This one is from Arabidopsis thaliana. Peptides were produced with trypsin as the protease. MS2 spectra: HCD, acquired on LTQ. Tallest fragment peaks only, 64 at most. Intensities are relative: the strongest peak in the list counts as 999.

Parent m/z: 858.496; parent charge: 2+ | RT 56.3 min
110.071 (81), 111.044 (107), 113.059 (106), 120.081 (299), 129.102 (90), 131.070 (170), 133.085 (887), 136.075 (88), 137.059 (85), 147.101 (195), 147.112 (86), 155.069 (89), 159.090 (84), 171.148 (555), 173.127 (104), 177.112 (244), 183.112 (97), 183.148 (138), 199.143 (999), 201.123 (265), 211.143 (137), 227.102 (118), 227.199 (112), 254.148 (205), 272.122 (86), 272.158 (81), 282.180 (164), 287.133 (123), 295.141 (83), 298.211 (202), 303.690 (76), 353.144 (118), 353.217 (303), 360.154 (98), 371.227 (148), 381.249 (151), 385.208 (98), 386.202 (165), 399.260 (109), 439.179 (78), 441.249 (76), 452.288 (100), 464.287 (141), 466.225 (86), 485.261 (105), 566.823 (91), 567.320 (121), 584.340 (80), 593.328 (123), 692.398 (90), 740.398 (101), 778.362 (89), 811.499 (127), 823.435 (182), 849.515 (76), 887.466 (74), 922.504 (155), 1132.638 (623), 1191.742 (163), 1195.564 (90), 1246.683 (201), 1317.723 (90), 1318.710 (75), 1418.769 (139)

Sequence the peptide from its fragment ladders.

Precursor neutral mass is 1714.977 Da (m/z 858.496, charge state 2+).

y series read C-terminus first; origin at water plus a proton (19.018):
y1 147.112: +128.094 = K
y 464.287: +317.175 = a gap, left open
y 593.328: +129.041 = E
y 692.398: +99.070 = V
y 823.435: +131.037 = M
y 922.504: +99.069 = V
y 1132.638: +210.134 = possibly L/I + P (order not shown)
y 1246.683: +114.045 = N
y 1317.723: +71.040 = A
y 1418.769: +101.046 = T
Between the last y ion and the whole peptide (MH+): 297.22 = a gap, left open

b series, N-terminal residue first, counted from a proton (1.007):
b2 199.143: +198.136 = maybe V + V
b3 298.211: +99.068 = V
b4 399.260: +101.049 = T
b6 584.340: +185.080 = possibly A + N, or G + Q (order not shown)

Combined: [198.136 Da]VTAN[210.134 Da]VMVE[317.175 Da]K. These steps give only the mass of each gap.

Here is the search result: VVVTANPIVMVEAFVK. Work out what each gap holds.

VV weighs 198.137, for the gap of 198.136.
PI weighs 210.137, for the gap of 210.134.
AFV weighs 317.174, for the gap of 317.175.
The whole peptide comes to 1714.969 Da, against 1714.977 measured.

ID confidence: 0.99
Annotated peaks: 147.112 = y1 | 464.287 = y4 | 593.328 = y5 | 692.398 = y6 | 823.435 = y7 | 922.504 = y8 | 1132.638 = y10 | 566.823 = y10(2+) | 1246.683 = y11 | 1317.723 = y12 | 1418.769 = y13 | 199.143 = b2 | 298.211 = b3 | 399.260 = b4 | 584.340 = b6 | 129.102 = y1-H2O | 381.249 = b4-H2O | 452.288 = b5-H2O | 567.320 = b6-NH3 | 171.148 = a2 | 173.127 = VT-CO internal | 183.112 = VT-H2O internal | 183.148 = PI-CO internal | 201.123 = VT internal | 211.143 = PI internal | 254.148 = VTA-H2O internal | 272.158 = VTA internal | 287.133 = TAN internal | 371.227 = VVTA internal | 386.202 = VTAN internal | 441.249 = PIVM internal | 120.081 = F immonium